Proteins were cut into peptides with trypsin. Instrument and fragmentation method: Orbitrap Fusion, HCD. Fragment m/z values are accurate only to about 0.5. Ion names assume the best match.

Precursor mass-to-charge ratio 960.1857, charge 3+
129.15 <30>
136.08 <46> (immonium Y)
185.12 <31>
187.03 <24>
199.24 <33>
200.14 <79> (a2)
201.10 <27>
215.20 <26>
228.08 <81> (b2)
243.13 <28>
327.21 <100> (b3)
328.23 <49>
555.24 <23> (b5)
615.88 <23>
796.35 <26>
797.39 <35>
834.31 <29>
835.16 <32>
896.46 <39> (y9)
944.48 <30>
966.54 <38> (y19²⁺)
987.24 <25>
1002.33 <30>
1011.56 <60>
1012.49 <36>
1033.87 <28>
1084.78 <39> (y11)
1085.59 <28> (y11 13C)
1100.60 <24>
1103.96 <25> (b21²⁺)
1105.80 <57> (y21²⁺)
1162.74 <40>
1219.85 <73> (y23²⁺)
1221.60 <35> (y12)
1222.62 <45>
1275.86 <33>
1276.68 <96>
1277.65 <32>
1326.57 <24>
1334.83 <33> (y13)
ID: NLVLDIDYNDAVVVIHTSPGAAQLIAR at M+1 (0.80) / NLVLDIDYN[Deamidated]DAVVVIHTSPGAAQLIAR (0.10)